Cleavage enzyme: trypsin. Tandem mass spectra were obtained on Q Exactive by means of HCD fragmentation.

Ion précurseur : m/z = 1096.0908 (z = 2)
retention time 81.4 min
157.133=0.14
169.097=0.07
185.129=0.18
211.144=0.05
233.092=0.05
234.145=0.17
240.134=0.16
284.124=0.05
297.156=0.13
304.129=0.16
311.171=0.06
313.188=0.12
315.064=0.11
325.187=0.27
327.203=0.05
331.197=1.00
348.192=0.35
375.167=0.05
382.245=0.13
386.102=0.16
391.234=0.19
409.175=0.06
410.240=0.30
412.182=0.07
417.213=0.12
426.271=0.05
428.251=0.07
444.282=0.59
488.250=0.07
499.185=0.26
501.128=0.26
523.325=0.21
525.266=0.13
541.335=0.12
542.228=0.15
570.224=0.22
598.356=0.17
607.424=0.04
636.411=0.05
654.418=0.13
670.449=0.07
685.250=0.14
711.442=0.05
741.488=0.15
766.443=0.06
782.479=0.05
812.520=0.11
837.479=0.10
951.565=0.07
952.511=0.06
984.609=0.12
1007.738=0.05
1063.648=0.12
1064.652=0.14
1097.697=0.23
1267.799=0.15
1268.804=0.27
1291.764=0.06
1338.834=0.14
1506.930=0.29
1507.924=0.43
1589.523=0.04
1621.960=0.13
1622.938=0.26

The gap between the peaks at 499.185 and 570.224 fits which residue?
The difference is 71.039, which corresponds to alanine (A), residue mass 71.037.

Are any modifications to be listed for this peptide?
Affirmative: trioxidation on C4.

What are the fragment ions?
ion	m/z
y2 +SK	234.145
y3 +P	331.197
y4 +L	444.282
y6 +LI	670.449
y7 +A	741.488
y8 +A	812.520
y10 +TA	984.609
y11 +I	1097.697
y13 +GL	1267.799
y14 +A	1338.834
y16 +PA	1506.930
y17 +D	1621.960
b2 +AL	185.129
b3 +Y	348.192
b4 +C[+47.9847]	499.185
b5 +A	570.224
b6 +D	685.250
y3-H2O	313.188
y4-H2O	426.271
a2	157.133
a5	542.228
internal PA	169.097
internal LP	211.144
internal PAA	240.134
internal ADP	284.124
internal PAAG	297.156
internal YC[+47.9847]	315.064
internal AAAL	327.203
internal YC[+47.9847]A	386.102
internal PAAGL	410.240
internal YC[+47.9847]AD	501.128
internal PAAGLI	523.325
y16 13C	1507.924

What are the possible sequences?
#1 ALYC[+47.9847]ADPAAGLITAAALILPSK	90%

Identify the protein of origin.
Metal dependent phosphohydrolase (Cthe_0145, A3DBQ7, Acetivibrio thermocellus), residues 104 to 125.

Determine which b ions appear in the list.
b2, b3, b4, b5 and b6.

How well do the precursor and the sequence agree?
+2.9 ppm, based on a calculated m/z of 1096.0876.

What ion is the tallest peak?
The peak at m/z 331.197 is y3: the last 3 residues (PSK), charge 1+.